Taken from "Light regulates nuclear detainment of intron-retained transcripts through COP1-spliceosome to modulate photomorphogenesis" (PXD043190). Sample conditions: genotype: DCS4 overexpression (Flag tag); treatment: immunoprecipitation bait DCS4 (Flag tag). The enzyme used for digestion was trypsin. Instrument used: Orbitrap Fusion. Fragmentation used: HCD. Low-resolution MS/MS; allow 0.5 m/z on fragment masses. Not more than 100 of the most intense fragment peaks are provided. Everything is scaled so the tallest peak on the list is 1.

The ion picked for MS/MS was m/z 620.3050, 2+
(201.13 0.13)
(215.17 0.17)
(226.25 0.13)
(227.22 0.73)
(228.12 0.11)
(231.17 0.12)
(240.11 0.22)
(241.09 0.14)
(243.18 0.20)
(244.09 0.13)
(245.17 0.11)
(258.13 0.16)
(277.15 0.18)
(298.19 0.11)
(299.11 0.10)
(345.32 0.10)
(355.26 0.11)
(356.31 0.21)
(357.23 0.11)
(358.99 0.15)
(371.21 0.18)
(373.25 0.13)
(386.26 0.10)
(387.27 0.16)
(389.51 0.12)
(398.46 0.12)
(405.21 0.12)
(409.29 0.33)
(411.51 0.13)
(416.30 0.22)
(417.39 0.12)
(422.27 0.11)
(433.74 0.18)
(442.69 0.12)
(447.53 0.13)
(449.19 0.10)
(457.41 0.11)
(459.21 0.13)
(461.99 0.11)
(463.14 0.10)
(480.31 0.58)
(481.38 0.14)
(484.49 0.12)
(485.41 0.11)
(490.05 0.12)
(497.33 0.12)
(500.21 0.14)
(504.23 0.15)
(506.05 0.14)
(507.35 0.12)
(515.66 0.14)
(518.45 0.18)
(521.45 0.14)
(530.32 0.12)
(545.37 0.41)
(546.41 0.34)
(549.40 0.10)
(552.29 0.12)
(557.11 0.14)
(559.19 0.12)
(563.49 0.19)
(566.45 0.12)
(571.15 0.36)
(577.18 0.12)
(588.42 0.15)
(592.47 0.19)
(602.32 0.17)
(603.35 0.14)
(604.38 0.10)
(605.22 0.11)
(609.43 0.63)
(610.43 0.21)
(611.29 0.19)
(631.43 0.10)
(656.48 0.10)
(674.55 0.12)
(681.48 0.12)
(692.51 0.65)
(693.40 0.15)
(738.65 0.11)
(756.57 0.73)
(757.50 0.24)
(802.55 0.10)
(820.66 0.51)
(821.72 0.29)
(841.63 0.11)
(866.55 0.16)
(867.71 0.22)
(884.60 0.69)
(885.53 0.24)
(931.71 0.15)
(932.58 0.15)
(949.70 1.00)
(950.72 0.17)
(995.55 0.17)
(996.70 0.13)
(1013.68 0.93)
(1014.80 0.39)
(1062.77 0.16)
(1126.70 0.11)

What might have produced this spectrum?
1) LLEQFEASM[+15.9949]R	0.99

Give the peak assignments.
y(8)+ 1013.68
y(6)+ 756.57
b(2)+ 227.22
y(7)+ 884.60
y(5)+ 609.43
y(4)+ 480.31
y(8)+ M+1 1014.80
y(3)+ 409.29
y(7)+ M+1 885.53
y(6)+ M+1 757.50
y(5)+ M+1 610.43
b(3)+ 356.31
y(4)+ M+1 481.38
b(4)+ 484.49
y(9)+ 1126.70
b(5)+ 631.43

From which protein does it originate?
ATP-dependent RNA helicase DEAH11, chloroplastic (At4g01020, P0CE10), residues 1586 to 1595; it is shared, with other genes numbering 7.